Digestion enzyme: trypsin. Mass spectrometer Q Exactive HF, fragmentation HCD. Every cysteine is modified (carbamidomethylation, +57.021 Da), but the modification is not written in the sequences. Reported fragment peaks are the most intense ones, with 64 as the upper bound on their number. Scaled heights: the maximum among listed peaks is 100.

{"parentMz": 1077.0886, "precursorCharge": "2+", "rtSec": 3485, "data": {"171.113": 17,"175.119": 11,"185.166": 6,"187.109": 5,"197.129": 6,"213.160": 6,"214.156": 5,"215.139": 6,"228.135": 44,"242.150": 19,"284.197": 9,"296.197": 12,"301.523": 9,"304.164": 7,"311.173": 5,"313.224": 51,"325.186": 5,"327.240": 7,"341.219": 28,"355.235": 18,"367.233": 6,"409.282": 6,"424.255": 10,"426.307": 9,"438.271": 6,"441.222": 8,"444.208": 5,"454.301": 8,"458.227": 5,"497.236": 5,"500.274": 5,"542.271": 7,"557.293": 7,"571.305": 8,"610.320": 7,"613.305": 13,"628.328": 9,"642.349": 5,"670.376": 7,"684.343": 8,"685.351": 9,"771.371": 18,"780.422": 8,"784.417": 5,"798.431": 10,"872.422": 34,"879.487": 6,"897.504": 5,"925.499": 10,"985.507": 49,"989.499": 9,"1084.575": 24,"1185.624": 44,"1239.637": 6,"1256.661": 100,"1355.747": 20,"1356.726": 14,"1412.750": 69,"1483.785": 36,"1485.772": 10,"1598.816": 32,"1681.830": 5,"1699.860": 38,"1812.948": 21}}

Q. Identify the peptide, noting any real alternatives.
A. VAGILTDAGVATVITSAATHER [confident]

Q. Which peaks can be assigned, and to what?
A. y12 (1256.661), y14 (1412.750), a4 (313.224), y9 (985.507), b3 (228.135), y11 (1185.624), y17 (1699.860), y15 (1483.785), y8 (872.422), y16 (1598.816), b4 (341.219), y10 (1084.575), y18 (1812.948), internal AGI (242.150), internal AGIL (355.235), y7 (771.371), b2 (171.113), y5 (613.305), y1 (175.119), b20++ (925.499), b9 (798.431), a5 (426.307), internal GIL (284.197), y6 (684.343), b9-H2O (780.422), y3 (441.222), b5 (454.301), y4 (542.271), y2 (304.164), b7 (670.376), y12-NH3 (1239.637), internal VI (213.160), internal LT (215.139), internal VI-CO (185.166), internal LT-H2O (197.129), b10-H2O (879.487), b10 (897.504)

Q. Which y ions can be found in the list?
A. y1, y2, y3, y4, y5, y6, y7, y8, y9, y10, y11, y12, y14, y15, y16, y17 and y18.

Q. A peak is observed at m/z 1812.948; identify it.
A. m/z 1812.948: y18, the last 18 residues (LTDAGVATVITSAATHER), charge 1+.